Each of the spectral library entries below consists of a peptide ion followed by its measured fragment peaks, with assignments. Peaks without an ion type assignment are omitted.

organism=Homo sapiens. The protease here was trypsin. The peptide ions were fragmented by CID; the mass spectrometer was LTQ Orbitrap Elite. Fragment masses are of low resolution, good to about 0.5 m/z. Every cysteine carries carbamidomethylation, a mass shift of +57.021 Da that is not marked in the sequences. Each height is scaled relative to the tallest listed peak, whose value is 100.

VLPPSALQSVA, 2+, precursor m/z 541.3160
185.17 (28) "a2",
213.18 (84) "b2",
276.19 (18) "y3",
404.17 (69) "y4",
405.35 (13) "y4 iso1",
407.31 (16) "b4",
517.37 (87) "y5",
518.39 (25) "y5 iso1",
532.49 (100) "precursor-H2O^2",
565.39 (86) "b6",
566.42 (22) "b6 iso1",
678.51 (68) "b7",
679.40 (16) "b7 iso1",
806.47 (51) "b8",
807.55 (20) "b8 iso1",
851.48 (9) "y9-H2O",
869.55 (40) "y9",
870.63 (11) "y9 iso1",
875.52 (62) "b9-H2O",
893.59 (28) "b9",
894.55 (11) "b9 iso1"
Conf.: 0.99

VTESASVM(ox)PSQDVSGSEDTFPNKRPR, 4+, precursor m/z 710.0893
488.28 (7) "b5",
508.46 (12) "y8^2",
575.19 (7) "b6",
722.36 (71) "y19^3",
746.11 (100) "y13^2",
784.34 (88) "y21^3",
795.60 (24) "y14^2",
803.29 (13) "b8-H2O",
804.41 (7) "b8-H2O iso1",
808.15 (42) "y22^3",
821.41 (10) "b8",
837.11 (51) "y23^3",
853.13 (24) "y15^2",
880.14 (97) "y24^3",
917.19 (40) "y16^2",
960.68 (15) "y17^2",
1009.27 (99) "y18^2"
Conf.: 0.99

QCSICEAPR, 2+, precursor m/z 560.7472
272.21 (8) "y2",
343.23 (9) "y3",
359.15 (2) "b3-NH3",
454.16 (5) "y4-H2O",
472.26 (9) "y4",
473.29 (3) "y4 iso1",
551.90 (100) "precursor-H2O^2",
632.24 (13) "y5 or b5-NH3",
745.46 (3) "y6",
761.36 (2) "b6-NH3",
832.50 (5) "y7",
833.46 (2) "y7 iso1"
Conf.: 0.99

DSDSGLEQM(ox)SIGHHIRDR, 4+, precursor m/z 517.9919
202.99 (6) "b2",
318.15 (2) "b3",
387.14 (5) "b4-H2O",
405.21 (3) "b4",
499.18 (27) "y12^3",
536.91 (10) "y13^3 or y9-H2O^2",
555.83 (29) "y14^3",
584.90 (39) "y15^3",
623.25 (100) "y16^3"
Conf.: 0.99

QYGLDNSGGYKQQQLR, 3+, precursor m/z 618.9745
400.88 (12) "y6^2",
416.22 (7) "y3",
445.30 (9) "b4-NH3",
539.50 (15) "y9^2",
544.39 (13) "y4",
559.36 (35) "b5-H2O",
560.33 (13) "b5-H2O iso1",
577.38 (6) "b5",
613.04 (34) "precursor-H2O^3",
640.07 (44) "y11^2",
672.49 (16) "y5",
673.43 (7) "y5 iso1",
697.61 (100) "y12^2",
782.64 (72) "y14^2",
800.60 (5) "y6"
Conf.: 0.99